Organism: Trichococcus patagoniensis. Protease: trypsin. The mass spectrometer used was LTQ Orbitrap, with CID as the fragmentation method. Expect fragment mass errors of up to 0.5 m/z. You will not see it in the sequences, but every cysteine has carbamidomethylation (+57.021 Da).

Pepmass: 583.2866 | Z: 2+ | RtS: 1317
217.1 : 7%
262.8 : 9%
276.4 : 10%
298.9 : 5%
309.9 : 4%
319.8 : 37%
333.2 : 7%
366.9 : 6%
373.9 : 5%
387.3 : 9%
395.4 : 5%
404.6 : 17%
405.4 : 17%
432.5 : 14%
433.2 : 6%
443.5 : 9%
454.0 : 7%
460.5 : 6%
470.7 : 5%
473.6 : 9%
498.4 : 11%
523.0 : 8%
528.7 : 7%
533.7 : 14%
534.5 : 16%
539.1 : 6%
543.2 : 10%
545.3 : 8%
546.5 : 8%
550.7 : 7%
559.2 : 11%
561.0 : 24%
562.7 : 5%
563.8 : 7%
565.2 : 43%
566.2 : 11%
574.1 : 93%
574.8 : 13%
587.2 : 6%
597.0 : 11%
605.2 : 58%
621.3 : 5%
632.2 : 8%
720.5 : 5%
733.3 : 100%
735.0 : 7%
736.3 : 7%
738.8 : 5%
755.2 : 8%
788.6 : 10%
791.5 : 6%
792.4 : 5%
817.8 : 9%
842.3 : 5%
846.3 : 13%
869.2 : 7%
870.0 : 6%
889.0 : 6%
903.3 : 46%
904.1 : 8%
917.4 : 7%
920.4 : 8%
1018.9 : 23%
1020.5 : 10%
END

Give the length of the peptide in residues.
Residue count: 10.

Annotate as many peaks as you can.
373.9  y3
605.2  y5
733.3  y6
846.3  y7
903.3  y8
262.8  b2
319.8  b3
561.0  b5
632.2  b6
920.4  b8
543.2  b5-H2O
574.1  precursor-H2O²⁺
904.1  y8 13C

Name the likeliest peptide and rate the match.
FDGLQACQVK - high

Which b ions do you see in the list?
b2, b3, b5, b6 and b8.

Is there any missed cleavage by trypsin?
No.

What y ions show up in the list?
y3, y5, y6, y7 and y8.

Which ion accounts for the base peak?
The identity of the m/z 733.3 peak is y6: the last 6 residues (QACQVK), charge 1+.